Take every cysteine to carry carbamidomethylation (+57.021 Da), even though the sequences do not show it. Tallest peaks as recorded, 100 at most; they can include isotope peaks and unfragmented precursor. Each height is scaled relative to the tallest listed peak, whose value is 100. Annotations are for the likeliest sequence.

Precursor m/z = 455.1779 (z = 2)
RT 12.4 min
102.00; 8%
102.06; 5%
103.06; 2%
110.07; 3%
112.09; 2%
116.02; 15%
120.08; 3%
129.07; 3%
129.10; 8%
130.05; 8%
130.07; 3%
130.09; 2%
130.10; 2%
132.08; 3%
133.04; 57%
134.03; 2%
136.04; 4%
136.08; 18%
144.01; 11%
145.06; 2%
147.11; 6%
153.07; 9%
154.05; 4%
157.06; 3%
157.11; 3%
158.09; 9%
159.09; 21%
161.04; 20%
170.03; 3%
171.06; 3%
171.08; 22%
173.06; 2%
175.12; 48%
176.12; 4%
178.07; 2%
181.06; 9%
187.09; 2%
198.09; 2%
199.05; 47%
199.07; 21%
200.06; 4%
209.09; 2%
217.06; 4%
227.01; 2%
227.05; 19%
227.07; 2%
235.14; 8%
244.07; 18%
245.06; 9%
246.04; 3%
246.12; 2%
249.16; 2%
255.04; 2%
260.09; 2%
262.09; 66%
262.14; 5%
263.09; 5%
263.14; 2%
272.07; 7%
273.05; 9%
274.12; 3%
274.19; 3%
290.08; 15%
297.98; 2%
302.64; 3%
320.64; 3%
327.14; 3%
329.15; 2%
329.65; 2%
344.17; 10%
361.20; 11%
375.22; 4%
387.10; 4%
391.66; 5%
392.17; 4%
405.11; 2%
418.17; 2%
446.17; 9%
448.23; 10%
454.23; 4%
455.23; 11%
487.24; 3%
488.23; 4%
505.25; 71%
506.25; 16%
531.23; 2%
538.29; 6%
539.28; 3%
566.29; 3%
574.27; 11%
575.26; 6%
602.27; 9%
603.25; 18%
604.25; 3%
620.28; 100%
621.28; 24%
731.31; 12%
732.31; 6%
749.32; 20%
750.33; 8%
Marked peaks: 175.12 (y1), 361.20 (y2), 448.23 (y3), 505.25 (y4), 620.28 (y5), 749.32 (y6), 290.08 (b2), 405.11 (b3), 157.11 (y1-H2O), 158.09 (y1-NH3), 344.17 (y2-NH3), 487.24 (y4-H2O), 488.23 (y4-NH3), 602.27 (y5-H2O), 603.25 (y5-NH3), 731.31 (y6-H2O), 272.07 (b2-H2O), 387.10 (b3-H2O), 133.04 (a1), 262.09 (a2), 446.17 (p-H2O 2+), 145.06 (int. GS), 173.06 (int. N(+0.98)G), 246.12 (int. SW-CO), 260.09 (int. N(+0.98)GS), 274.12 (int. SW), 102.06 (immonium E), 112.09 (immonium R-NH3), 159.09 (immonium W), 176.12 (y1 isotope), 263.09 (a2 isotope), 506.25 (y4 isotope), 604.25 (y5-NH3 isotope), 621.28 (y5 isotope), 732.31 (y6-H2O isotope), 750.33 (y6 isotope)
Candidates, best first: {"CEN(+0.98)GSWR": "very strong, 99%"}
PTMs: deamidation on N3 | Elemental formula: C36H52N12O14S | Explained intensity: 59% | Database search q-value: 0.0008 | From protein: Complement factor H-like (LOC106598656, A0ABM3EHC4) | Order not shown by the fragments: none

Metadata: Source species: Salmo salar. The sample: material: blood serum. Proteins were proteolysed with trypsin. Fragmentation: HCD; instrument: Q Exactive.